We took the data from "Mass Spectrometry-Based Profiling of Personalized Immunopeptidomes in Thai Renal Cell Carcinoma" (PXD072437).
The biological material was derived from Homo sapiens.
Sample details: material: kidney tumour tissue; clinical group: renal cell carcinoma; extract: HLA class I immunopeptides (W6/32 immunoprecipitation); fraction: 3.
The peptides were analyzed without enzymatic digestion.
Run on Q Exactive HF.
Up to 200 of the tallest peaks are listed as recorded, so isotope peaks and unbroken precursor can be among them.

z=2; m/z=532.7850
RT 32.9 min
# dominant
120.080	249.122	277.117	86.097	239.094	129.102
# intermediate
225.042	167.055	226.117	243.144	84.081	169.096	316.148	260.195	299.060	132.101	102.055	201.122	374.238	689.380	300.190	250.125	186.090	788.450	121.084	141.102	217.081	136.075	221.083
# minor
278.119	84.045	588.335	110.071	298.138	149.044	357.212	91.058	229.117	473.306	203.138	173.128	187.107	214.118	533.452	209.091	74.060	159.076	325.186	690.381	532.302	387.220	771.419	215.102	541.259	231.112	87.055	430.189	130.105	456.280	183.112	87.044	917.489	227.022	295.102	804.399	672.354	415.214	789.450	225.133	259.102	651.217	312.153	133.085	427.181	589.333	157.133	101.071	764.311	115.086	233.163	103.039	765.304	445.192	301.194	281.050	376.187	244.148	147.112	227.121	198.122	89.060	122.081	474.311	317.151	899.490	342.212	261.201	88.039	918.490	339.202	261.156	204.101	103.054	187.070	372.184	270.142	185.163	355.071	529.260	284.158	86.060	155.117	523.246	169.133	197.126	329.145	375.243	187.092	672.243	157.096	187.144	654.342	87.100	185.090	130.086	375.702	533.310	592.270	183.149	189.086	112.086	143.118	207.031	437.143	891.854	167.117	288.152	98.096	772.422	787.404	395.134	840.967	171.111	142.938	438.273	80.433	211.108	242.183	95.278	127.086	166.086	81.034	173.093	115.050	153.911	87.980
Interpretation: FEVTDVNKL (prob. 0.99)
Mass error: +0.4 ppm
Explained intensity: 61%
Bond coverage: 8 of 8
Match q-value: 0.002
Organism: Homo sapiens
Stretches of unproven order: none
What each peak is:
* 74.060 = imm. T
* 84.045 = imm. E-18
* 84.081 = imm. K-17
* 86.097 = imm. L/I
* 87.055 = imm. N
* 87.100 = imm. L/I+i
* 88.039 = imm. D
* 102.055 = imm. E
* 120.080 = imm. F
* 121.084 = imm. F+i
* 132.101 = y1
* 173.128 = internal-VT-28
* 183.112 = internal-VT-18
* 187.107 = internal-DV-28
* 189.086 = internal-TD-28
* 201.122 = internal-VT
* 211.108 = internal-EV-18
* 214.118 = internal-VN
* 215.102 = internal-DV
* 217.081 = internal-TD
* 229.117 = internal-EV
* 242.183 = y2-18
* 243.144 = internal-NK
* 244.148 = internal-NK+i
* 249.122 = a2
* 250.125 = a2+i
* 260.195 = y2
* 261.201 = y2+i
* 277.117 = b2
* 278.119 = b2+i
* 298.138 = internal-VTD-18
* 316.148 = internal-VTD
* 317.151 = internal-VTD+i
* 329.145 = internal-DVN
* 342.212 = internal-VNK
* 357.212 = y3-17
* 374.238 = y3
* 375.243 = y3+i
* 376.187 = b3
* 415.214 = internal-VTDV
* 430.189 = internal-TDVN
* 445.192 = internal-EVTD
* 456.280 = y4-17
* 473.306 = y4
* 474.311 = y4+i
* 588.335 = y5
* 589.333 = y5+i
* 672.354 = y6-17
* 689.380 = y6
* 690.381 = y6+i
* 771.419 = y7-17
* 772.422 = y7-17+i
* 788.450 = y7
* 789.450 = y7+i
* 917.489 = y8
* 918.490 = y8+i